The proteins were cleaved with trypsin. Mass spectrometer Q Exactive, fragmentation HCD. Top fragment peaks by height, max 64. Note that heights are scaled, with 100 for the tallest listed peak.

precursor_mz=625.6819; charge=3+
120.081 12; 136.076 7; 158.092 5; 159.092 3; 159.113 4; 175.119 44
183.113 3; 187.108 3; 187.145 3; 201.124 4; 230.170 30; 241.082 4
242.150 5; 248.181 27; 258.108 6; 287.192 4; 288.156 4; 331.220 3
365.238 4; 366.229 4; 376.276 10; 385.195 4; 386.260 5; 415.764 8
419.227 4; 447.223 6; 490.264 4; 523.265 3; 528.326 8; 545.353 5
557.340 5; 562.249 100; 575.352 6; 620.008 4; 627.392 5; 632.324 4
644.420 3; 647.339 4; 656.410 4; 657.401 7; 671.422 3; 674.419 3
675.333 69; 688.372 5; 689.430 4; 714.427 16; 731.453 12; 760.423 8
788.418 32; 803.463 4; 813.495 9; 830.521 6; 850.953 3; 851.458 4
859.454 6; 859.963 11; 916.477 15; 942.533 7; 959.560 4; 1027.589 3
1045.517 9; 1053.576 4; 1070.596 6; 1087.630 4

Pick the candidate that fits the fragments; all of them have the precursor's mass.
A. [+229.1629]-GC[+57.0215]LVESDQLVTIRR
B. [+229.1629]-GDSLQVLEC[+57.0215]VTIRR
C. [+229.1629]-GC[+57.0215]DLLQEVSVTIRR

Option: C; peptide: [+229.1629]-GC[+57.0215]DLLQEVSVTIRR. b and y ions with a match: 9 for A, 7 for B and 18 for C.

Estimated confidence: 99%
Peak labels: 562.25 -> b3 | 675.33 -> b4 | 175.12 -> y1 | 788.42 -> b5 | 230.17 -> intact tag | 714.43 -> y6-NH3 | 916.48 -> b6 | 731.45 -> y6 | 1045.52 -> b7 | 813.50 -> y7-NH3 | 415.76 -> y7(2+) | 760.42 -> a5 | 528.33 -> y4-NH3 | 942.53 -> y8-NH3 | 657.40 -> y11(2+) | 258.11 -> internal QE | 447.22 -> b2 | 1070.60 -> y9-NH3 | 830.52 -> y7 | 627.39 -> y5-NH3 | 242.15 -> internal LQ | 158.09 -> y1-NH3 | 545.35 -> y4 | 366.23 -> y6(2+) | 201.12 -> internal VT | 647.34 -> a4 | 159.11 -> internal VS-CO | 287.19 -> b1 | 419.23 -> a2 | 1087.63 -> y9 | 959.56 -> y8 | 620.01 -> p-NH3(3+) | 288.16 -> internal SVT | 187.11 -> internal VS | 644.42 -> y5 | 331.22 -> y2 | 183.11 -> internal VT-H2O